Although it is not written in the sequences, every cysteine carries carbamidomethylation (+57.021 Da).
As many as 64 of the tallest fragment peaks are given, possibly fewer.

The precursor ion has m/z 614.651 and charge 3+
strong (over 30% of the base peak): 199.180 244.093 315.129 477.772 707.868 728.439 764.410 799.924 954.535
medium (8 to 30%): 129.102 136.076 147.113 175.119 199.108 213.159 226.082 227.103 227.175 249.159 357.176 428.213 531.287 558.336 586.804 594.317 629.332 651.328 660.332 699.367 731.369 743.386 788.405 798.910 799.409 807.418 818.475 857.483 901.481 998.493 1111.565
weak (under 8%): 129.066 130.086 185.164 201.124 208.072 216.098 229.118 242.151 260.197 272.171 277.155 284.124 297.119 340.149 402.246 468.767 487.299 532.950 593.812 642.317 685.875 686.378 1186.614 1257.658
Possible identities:
1) [Formyl]-SQALLERDGLAEEVQR (0.45)
2) S[Formyl]QALLERDGLAEEVQR (0.40)
3) something unlisted (0.15)
Same sequence; the site is what is uncertain.
Source protein: Alpha-internexin (INA, Q16352) | Measured neutral mass: 1840.931 Da
Ions assigned (first sequence): y1 at 175.12, y3 at 402.25, y4 at 531.29, y5 at 660.33, y6 at 731.37, y8 at 901.48, y10^2 at 586.80, y11^2 at 651.33, y12^2 at 707.87, y13^2 at 764.41, y14^2 at 799.92, b2 at 244.09, b3 at 315.13, b4 at 428.21, b9 at 998.49, b10 at 1111.57, y5-H2O at 642.32, b2-H2O at 226.08, b3-H2O at 297.12, a2 at 216.10, int. LL-CO at 199.18, int. EV-CO at 201.12, int. LL at 227.18, int. EV at 229.12, int. GLA at 242.15, int. EVQ at 357.18

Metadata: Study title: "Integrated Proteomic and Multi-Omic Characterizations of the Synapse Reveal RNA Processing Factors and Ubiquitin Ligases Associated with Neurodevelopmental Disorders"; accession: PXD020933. The study's record names Homo sapiens and Mus musculus. Sample conditions: material: fetal cortex; time: third trimester; extract: postsynaptic density fraction. enzyme=trypsin. Fragmentation by HCD; spectra measured on Q Exactive.